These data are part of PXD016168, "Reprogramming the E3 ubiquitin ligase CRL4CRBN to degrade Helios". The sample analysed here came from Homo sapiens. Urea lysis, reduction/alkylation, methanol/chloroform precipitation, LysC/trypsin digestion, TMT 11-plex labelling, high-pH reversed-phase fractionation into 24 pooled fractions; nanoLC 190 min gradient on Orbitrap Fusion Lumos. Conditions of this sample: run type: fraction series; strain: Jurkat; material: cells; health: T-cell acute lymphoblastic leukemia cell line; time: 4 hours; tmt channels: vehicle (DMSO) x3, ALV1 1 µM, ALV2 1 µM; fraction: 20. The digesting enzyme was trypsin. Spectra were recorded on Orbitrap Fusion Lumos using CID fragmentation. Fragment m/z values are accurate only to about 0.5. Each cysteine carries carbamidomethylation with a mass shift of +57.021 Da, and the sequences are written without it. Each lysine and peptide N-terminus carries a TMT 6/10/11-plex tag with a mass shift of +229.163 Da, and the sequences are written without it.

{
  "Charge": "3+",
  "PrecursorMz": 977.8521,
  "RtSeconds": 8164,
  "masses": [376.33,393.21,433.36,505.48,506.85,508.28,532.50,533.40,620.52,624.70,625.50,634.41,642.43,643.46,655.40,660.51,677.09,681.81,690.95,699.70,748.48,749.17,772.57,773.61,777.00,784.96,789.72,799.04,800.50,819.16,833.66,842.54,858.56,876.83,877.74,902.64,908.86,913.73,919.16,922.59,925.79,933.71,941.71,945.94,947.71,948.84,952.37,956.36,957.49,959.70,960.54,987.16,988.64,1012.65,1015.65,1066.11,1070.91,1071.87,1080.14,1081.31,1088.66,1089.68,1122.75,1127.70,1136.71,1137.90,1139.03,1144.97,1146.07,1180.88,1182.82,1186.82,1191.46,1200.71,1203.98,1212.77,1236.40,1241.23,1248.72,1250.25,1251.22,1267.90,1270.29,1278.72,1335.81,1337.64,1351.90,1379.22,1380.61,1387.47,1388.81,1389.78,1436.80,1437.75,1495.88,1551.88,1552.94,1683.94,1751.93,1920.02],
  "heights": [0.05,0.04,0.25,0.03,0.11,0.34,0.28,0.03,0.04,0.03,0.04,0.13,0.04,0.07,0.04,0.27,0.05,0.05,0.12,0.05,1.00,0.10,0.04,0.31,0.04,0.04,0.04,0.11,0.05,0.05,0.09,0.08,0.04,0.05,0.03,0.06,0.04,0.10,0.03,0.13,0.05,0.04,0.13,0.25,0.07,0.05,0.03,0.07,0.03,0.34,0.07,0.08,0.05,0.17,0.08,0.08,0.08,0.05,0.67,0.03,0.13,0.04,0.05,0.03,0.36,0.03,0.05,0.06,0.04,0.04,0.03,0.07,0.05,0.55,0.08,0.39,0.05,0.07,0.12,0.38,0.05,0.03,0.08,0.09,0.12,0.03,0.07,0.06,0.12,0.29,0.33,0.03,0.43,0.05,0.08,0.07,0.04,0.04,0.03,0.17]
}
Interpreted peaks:
y1	376.33
y2	433.36
y3	532.50
y4	660.51
y5	773.61
y6	902.64
y7	959.70
y8	1088.66
y9	1248.72
y10	1335.81
y11	1436.80
y12	1551.88
y14	1751.93
y16	1920.02
y18++	1212.77
b1	393.21
b2	508.28
b3	655.40
b4	1012.65
b4++	506.85
b6	1180.88
b7	1267.90
b7++	634.41
b8++	690.95
b9	1495.88
b9++	748.48
b10++	799.04
b11	1683.94
b11++	842.54
b12++	922.59
b13++	987.16
b14++	1015.65
b15++	1080.14
b16++	1136.71
b17++	1200.71
b18++	1250.25
b19++	1278.72
y4-H2O	642.43
y4-NH3	643.46
y7-H2O	941.71
b12-H2O++	913.73
b18-H2O++	1241.23
y3 isotope	533.40
y8 isotope	1089.68
y11 isotope	1437.75
y12 isotope	1552.94
Best hit: YDFKPASIDTSCEGELQVGK
ID confidence: 99%
Formula: C121[13C]12H210N27[15N]3O41S; Theoretical neutral mass: 2930.5304 Da; Error: +1.4 ppm; Explained intensity: 70%; Bond coverage: 18 of 19; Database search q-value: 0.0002; Observed mass: 2930.534 Da; Residues whose order the peaks leave open: P5-A6